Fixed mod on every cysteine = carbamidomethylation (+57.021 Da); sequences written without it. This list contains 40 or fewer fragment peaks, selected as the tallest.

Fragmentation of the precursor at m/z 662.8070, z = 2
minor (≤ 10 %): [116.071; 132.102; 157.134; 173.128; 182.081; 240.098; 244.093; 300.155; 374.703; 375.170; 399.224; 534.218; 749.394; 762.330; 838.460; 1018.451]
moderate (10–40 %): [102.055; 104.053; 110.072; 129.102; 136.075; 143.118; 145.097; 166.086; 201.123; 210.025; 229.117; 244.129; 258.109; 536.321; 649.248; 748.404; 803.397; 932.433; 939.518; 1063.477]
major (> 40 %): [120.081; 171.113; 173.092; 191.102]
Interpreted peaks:
mz,ion
191.102,y2 +TA
171.113,b2 +VA
399.224,b4 +LD
803.397,b7 +FEQ
932.433,b8 +E
1063.477,b9 +M
173.092,y2-H2O
244.129,y3-H2O
375.170,y4-H2O
143.118,a2
201.123,internal LD-CO
229.117,internal LD
240.098,internal EQ-H2O
258.109,internal EQ
300.155,internal ALD
534.218,internal FEQE
102.055,imm E
104.053,imm M
120.081,imm F
Proposed sequence: VALDFEQEMATA
Match confidence: near certain
Elemental formula: C57H89N13O21S | Calculated monoisotopic mass: 1323.6017 Da | Precursor error: -1.7 ppm | Matched intensity: 65% | Backbone bonds with an ion: 6 of 11 | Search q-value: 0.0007 | Stretches of unproven order: V1-A2, L3-D4, F5-Q7, T11-A12

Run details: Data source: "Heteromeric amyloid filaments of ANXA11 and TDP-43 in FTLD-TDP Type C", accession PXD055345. Taxon: Homo sapiens. Recorded for this sample: material: prefrontal cortex, sarkosyl-insoluble filament extract; clinical group: FTLD-TDP type C; extract: sarkosyl-insoluble, chymotrypsin digest; fraction: 1. Digestion was done with chymotrypsin. Mass spectrometer Q Exactive Plus, fragmentation HCD.